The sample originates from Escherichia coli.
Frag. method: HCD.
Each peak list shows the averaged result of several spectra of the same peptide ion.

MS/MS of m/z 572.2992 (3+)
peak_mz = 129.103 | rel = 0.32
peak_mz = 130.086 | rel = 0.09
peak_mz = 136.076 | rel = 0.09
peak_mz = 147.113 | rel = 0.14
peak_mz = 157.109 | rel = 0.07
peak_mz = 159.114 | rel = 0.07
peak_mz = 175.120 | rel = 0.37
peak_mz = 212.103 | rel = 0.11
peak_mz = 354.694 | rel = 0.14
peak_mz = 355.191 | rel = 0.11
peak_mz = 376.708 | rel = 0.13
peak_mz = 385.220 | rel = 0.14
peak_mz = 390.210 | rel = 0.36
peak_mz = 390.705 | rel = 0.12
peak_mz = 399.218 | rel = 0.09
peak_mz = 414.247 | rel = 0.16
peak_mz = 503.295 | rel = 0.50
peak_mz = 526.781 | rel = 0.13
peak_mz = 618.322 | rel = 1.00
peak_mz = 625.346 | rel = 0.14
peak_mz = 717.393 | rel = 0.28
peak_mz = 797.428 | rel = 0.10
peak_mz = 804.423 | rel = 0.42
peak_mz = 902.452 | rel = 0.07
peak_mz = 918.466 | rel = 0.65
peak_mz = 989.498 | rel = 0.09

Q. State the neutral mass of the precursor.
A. Neutral mass: 1713.876 Da; formula: (m/z − 1.00728) × 3.

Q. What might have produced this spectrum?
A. RKEPNTANSVDISQR
Estimated probability: 0.99

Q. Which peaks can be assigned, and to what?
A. y1 +R 175.12, y3 +SQ 390.21, y4 +I 503.30, y5 +D 618.32, y6 +V 717.39, y7 +S 804.42, y8 +N 918.47, y9 +A 989.50, b3 +RKE 414.25, b5 +PN 625.35, b7 +TA 797.43, b7^2 399.22, y1-18 157.11, b6-18^2 354.69, b7-17^2 390.71, PN internal 212.10, b6-18^2+i 355.19